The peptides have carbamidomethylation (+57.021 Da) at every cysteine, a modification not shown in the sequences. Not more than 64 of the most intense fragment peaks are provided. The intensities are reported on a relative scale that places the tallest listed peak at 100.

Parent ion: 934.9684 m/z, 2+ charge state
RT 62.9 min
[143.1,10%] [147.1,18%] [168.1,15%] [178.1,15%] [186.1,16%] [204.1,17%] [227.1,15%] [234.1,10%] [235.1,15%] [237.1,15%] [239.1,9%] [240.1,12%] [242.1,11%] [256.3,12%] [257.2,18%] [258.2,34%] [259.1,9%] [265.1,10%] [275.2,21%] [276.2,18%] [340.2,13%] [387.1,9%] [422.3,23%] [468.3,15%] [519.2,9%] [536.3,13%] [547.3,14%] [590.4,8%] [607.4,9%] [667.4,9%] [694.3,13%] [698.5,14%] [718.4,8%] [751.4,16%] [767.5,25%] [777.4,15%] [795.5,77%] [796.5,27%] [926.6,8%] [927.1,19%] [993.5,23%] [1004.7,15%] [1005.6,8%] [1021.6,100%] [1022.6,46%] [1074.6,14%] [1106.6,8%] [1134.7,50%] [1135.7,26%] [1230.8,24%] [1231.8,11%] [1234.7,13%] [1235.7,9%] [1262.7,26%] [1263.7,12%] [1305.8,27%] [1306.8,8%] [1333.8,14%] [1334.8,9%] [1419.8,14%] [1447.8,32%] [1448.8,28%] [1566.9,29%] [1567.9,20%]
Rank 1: RFGGEFTPELQANFQK, 0.99
Chemical formula: C85H125N23O25 | Monoisotopic mass: 1867.9217 Da | Precursor error: +0.3 ppm | Bonds covered: 10 of 15 | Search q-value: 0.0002 | Observed mass: 1867.922 Da | Residues whose order the peaks leave open: R1-E5, P8-E9
Matched peaks: y1 147.1; y2-H2O 257.2; y2-NH3 258.2; y2 275.2; y3 422.3; y4-NH3 or a5 519.2; y4 536.3; b5 547.3; y5-NH3 590.4; y5 607.4; b6 694.3; y6-NH3 718.4; a7 767.5; b7-H2O 777.4; b7 795.5; b7 iso1 796.5; a9 993.5; b9 1021.6; b9 iso1 1022.6; y9 1074.6; a10 1106.6; b10 1134.7; b10 iso1 1135.7; a11 1234.7; b11 1262.7; b11 iso1 1263.7; y11-NH3 or a12 1305.8; b12 1333.8; b12 iso1 1334.8; a13 1419.8; b13 1447.8; b13 iso1 1448.8

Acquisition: The digestion used trypsin. Fragmentation technique: HCD. Fragments were measured at unit resolution, so match them within 0.5 m/z.